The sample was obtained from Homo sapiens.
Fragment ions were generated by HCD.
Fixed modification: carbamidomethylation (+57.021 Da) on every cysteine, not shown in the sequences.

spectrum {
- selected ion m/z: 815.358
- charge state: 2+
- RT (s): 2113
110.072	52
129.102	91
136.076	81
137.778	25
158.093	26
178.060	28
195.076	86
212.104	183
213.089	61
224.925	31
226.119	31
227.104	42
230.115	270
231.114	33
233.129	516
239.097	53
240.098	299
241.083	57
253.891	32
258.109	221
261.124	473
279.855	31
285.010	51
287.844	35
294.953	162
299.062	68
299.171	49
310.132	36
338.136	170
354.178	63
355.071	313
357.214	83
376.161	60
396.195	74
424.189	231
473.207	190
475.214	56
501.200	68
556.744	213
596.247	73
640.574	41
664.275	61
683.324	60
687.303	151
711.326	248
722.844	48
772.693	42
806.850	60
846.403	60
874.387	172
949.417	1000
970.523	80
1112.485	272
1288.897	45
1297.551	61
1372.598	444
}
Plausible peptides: {"QEPYYPQQYGHYG": 0.90}
Modifications: none; Explained intensity: 67%; Cleavages seen: 5 of 12; Precursor neutral mass: 1628.701 Da
What each peak is: 110.072 is imm H | 136.076 is imm Y | 226.119 is int(PQ) | 227.104 is int(EP) | 230.115 is a2 | 233.129 is int(PY-CO) | 240.098 is b2-H2O | 241.083 is b2-NH3 | 258.109 is b2 | 261.124 is int(PY) | 338.136 is b3-NH3 | 354.178 is int(PQQ) | 376.161 is y3 | 424.189 is int(PYY) | 475.214 is y8++ | 501.200 is b4-NH3 | 556.744 is y9++ | 596.247 is y5 | 687.303 is b11-H2O++ | 711.326 is int(PQQYGH) | 949.417 is y8 | 1112.485 is y9 | 1372.598 is y11